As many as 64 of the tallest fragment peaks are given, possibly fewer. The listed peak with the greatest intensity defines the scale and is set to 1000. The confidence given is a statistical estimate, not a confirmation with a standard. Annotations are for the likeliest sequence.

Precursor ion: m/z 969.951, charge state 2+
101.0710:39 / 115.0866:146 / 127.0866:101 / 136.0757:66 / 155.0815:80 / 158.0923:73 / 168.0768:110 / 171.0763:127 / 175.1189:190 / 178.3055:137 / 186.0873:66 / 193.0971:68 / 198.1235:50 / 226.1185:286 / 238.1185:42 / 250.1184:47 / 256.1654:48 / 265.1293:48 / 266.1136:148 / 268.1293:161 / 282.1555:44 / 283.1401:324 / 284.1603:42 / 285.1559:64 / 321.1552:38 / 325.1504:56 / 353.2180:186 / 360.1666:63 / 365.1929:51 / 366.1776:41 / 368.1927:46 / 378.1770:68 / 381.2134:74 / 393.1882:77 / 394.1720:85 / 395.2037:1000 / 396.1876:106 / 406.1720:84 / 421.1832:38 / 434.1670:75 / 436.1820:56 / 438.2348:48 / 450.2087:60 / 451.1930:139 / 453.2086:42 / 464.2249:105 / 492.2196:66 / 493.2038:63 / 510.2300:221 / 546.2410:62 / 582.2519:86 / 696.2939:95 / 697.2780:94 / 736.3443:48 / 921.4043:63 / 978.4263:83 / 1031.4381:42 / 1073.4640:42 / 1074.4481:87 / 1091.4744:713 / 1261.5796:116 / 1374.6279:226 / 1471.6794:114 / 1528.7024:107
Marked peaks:
- 101.0710: a1
- 127.0866: int GP-CO
- 136.0757: immonium Y
- 155.0815: int GP
- 158.0923: a2
- 168.0768: b2-H2O
- 171.0763: int P[Oxidation]G
- 175.1189: y1
- 186.0873: b2
- 198.1235: int PQ-CO
- 226.1185: int PQ
- 265.1293: b3-H2O
- 266.1136: b3-NH3
- 268.1293: int GPP[Oxidation]
- 283.1401: b3
- 284.1603: int P[Oxidation]GL
- 321.1552: y2-NH3
- 325.1504: int GPP[Oxidation]G
- 378.1770: y3-NH3
- 381.2134: int PP[Oxidation]GL
- 393.1882: b4-H2O
- 394.1720: b4-NH3
- 395.2037: y3
- 396.1876: int QGPP[Oxidation]
- 450.2087: b5-H2O
- 451.1930: b5-NH3
- 453.2086: int P[Oxidation]GPQG
- 492.2196: y4-H2O
- 493.2038: y4-NH3
- 510.2300: y4
- 546.2410: y10²⁺
- 582.2519: int P[Oxidation]GPQGE
- 696.2939: y6
- 736.3443: y14²⁺
- 921.4043: y8
- 978.4263: y9
- 1073.4640: y10-H2O
- 1074.4481: y10-NH3
- 1091.4744: y10
- 1261.5796: y12
- 1374.6279: y13
- 1471.6794: y14
- 1528.7024: y15
Putative peptide: QGPQGPP[Oxidation]GLP[Oxidation]GPQGEDGYR [strong]
Modified residues: oxidation on P7 and oxidation on P10 | Calculated monoisotopic mass: 1937.8868 Da | Share of listed intensity explained: 79% | Bond coverage: 13 of 18 | Order not fixed by the main ion series: Q1-G2, G8-L9, P12-Q13, G14-E15, G17-Y18

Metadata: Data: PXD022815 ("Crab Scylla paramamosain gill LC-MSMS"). The biological material was derived from Scylla paramamosain. Protease: trypsin. Fragment spectra were generated by HCD and measured on Orbitrap Fusion Lumos.